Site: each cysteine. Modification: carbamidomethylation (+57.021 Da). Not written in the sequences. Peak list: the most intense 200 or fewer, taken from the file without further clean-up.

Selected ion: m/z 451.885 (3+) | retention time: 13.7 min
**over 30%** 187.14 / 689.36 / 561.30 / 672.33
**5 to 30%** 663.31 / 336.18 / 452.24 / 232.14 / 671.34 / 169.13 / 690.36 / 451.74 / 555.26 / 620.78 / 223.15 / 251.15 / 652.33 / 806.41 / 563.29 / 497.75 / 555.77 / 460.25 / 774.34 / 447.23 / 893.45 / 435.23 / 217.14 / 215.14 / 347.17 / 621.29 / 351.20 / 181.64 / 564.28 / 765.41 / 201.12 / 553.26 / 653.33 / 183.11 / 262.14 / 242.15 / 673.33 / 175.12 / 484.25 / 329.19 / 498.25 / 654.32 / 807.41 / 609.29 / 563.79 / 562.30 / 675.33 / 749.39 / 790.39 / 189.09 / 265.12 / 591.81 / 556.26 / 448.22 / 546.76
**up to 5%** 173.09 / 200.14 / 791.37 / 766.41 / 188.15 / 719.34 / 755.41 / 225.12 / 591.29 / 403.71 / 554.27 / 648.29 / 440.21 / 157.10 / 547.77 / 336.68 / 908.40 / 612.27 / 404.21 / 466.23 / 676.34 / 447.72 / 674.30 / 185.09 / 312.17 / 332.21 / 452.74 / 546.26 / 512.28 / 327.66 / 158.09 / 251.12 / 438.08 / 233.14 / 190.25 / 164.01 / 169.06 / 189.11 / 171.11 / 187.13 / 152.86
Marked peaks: 175.12 = y(1) +R, 435.23 = y(3) +PY, 564.28 = y(4) +E, 749.39 = y(6) +GK, 806.41 = y(7) +G, 403.71 = y(7)^2, 893.45 = y(8) +S, 447.23 = y(8)^2, 497.75 = y(9)^2 +T, 555.26 = y(10)^2 +D, 620.78 = y(11)^2 +M, 790.39 = b(8), 158.09 = y(1)-NH3, 546.26 = y(4)-H2O, 546.76 = y(10)-NH3^2, 612.27 = y(11)-NH3^2, 217.14 = a(2), 404.21 = y(7)^2 iso1, 447.72 = y(8)^2 iso1, 498.25 = y(9)^2 iso1, 555.77 = y(10)^2 iso1, 621.29 = y(11)^2 iso1, 807.41 = y(7) iso1
Candidates:
1. LMDTSGGKEPYR - near certain, 99%
PTMs: none | Elemental formula: C57H92N16O20S | Theoretical neutral mass: 1352.6395 Da | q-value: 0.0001 | Protein's organism: Saccharomyces cerevisiae | Measured neutral mass: 1352.633 Da | Order not fixed by the main ion series: G7-K8, P10-Y11

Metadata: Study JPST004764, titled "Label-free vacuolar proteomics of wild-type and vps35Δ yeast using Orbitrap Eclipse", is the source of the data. The sample analysed here came from Saccharomyces cerevisiae. Experimental condition: strain: BY4741; material: isolated vacuoles; genotype: vps35 deletion; time: stationary phase. The protease used was trypsin. Fragmentation: HCD; instrument: Orbitrap Eclipse.